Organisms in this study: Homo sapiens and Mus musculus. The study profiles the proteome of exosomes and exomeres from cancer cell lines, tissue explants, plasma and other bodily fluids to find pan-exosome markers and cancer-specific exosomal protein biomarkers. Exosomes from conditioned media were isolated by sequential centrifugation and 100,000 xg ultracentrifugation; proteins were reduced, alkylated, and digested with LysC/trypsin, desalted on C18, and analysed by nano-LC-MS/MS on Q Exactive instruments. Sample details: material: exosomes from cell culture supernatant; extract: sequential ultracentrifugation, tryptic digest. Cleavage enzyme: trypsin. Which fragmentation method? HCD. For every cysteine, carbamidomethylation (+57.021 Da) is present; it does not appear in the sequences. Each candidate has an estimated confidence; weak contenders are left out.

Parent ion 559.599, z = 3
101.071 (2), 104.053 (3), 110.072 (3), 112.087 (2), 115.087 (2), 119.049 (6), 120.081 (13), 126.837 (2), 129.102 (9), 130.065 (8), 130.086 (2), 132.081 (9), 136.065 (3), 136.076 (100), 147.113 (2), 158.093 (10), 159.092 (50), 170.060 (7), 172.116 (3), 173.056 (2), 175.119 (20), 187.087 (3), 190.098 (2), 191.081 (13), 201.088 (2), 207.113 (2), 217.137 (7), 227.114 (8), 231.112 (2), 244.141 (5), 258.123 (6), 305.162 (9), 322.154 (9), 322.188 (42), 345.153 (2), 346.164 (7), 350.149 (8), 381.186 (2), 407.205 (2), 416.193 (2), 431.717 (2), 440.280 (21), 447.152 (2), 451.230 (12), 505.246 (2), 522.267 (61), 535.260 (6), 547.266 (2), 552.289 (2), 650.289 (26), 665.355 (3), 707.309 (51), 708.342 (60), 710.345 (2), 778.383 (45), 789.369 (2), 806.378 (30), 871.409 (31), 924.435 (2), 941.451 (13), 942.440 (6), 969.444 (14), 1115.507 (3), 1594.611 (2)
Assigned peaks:
ion	m/z
immonium Q	101.071
immonium R-NH3	112.087
immonium F	120.081
immonium Y	136.076
y1-NH3	158.093
immonium W	159.092
internal DG	173.056
y1	175.119
internal AE	201.088
b2-NH3	227.114
b2	244.141
internal WA	258.123
y2-NH3	305.162
internal YW-CO	322.154
y2	322.188
b6-H2O^2	345.153
y5-NH3^2	346.164
internal YW	350.149
b3	407.205
y3	451.230
y4	522.267
b4	535.260
b5	650.289
b6	707.309
y5	708.342
a7	778.383
b7	806.378
y6	871.409
a8	941.451
b8	969.444
Best candidate: SRYQDGVYWAEFR
Confidence: secure, 99%
Mods: none
Calculated monoisotopic mass: 1675.7743 Da
Bond coverage: 11 of 12
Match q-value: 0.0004
Order taken from the database: S1-R2